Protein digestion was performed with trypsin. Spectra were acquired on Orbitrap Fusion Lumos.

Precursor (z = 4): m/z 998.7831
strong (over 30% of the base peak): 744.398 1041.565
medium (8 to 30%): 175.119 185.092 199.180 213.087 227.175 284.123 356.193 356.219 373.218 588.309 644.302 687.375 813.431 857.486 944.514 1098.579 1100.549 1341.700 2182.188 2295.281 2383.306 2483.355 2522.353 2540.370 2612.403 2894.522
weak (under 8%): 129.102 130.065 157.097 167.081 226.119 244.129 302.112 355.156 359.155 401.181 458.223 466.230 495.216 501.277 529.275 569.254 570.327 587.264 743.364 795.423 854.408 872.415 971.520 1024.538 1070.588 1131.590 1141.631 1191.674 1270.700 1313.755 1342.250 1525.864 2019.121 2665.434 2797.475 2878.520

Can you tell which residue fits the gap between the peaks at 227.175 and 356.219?
The match is glutamate (E): gap 129.044, residue mass 129.043.

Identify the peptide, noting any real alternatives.
LIEVDKDWVPDAAGTSLYVRPVLIGNEPSLGVSQPTR
Confidence: secure
Other contenders: none

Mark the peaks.
129.10 -> int(GV-CO); 157.10 -> int(GV); 167.08 -> int(PS-H2O); 175.12 -> y1; 185.09 -> int(PS); 199.18 -> a2; 213.09 -> int(PD); 226.12 -> int(QP); 227.18 -> b2; 244.13 -> int(DK); 284.12 -> int(PDA); 302.11 -> int(DW); 356.19 -> y3-NH3; 356.22 -> b3; 359.16 -> int(DKD); 373.22 -> y3; 401.18 -> int(DWV); 458.22 -> int(VDKD); 501.28 -> y4; 529.28 -> int(KDWV); 588.31 -> y5; 687.38 -> y6; 744.40 -> y7; 795.42 -> b7-H2O; 813.43 -> b7; 857.49 -> y8; 944.51 -> y9; 1024.54 -> y10-NH3; 1041.57 -> y10; 1070.59 -> a9; 1098.58 -> b9; 1270.70 -> y24^2; 2019.12 -> y19; 2182.19 -> y20; 2295.28 -> y21; 2483.36 -> y23; 2522.35 -> y24-H2O; 2540.37 -> y24; 2665.43 -> y26-NH3; 2797.48 -> y27; 2894.52 -> y28

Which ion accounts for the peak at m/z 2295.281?
Peak at m/z 2295.281, assigned y21: the last 21 residues (LYVRPVLIGNEPSLGVSQPTR), charge 1+.

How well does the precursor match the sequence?
From the calculated m/z, 998.7836, an error of -0.5 ppm follows.

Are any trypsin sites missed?
Count: 1. Location: after K6.

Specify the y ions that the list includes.
y1, y3, y4, y5, y6, y7, y8, y9, y10, y19, y20, y21, y23, y24, y27 and y28.